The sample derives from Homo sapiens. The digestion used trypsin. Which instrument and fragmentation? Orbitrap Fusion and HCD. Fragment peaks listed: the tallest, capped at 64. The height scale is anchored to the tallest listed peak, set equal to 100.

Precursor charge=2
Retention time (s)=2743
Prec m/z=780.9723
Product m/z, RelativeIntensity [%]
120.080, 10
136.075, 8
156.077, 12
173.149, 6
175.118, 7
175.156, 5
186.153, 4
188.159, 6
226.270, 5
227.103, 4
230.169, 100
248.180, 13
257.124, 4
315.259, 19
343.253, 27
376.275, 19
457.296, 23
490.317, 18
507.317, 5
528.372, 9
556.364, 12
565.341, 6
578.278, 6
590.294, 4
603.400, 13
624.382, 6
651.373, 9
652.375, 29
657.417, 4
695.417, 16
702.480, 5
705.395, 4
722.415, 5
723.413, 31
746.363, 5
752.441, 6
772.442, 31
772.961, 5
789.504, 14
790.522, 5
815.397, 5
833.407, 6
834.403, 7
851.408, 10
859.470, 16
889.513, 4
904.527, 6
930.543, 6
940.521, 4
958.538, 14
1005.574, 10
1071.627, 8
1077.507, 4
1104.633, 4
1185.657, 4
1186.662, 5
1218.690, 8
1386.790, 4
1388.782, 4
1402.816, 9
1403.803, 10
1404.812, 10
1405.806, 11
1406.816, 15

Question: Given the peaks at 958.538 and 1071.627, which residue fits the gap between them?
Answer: The separation is 113.089, consistent with leucine or isoleucine (L/I) at residue mass 113.084.

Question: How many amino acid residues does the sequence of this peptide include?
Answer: 10 residues long.

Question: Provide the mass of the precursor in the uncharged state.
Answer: First m/z − 1.00728, then × 2: 1559.930 Da.

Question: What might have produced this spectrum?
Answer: (tmt)-LNVTDSVINK(tmt) [0.99]

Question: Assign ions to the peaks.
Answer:
mz,ion
230.169,cleaved tag
315.259,a1
343.253,b1
376.275,y1
457.296,b2
490.317,y2
528.372,a3
556.364,b3
603.400,y3
657.417,b4
772.442,b5
789.504,y5
859.470,b6
904.527,y6
930.543,a7
940.521,b7-H2O
958.538,b7
1005.574,y7
1071.627,b8
1185.657,b9
1186.662,b9 M+1
1218.690,y9

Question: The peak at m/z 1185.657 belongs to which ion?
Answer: The ion observed at m/z 1185.657 is b9. It represents the first 9 residues (LNVTDSVIN), charge 1+.

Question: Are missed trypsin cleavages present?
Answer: Zero.

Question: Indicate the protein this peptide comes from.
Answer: Serine/threonine-protein kinase RIO1 (RIOK1, Q9BRS2), residues 125 to 134.

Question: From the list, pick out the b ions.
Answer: b1, b2, b3, b4, b5, b6, b7, b8 and b9.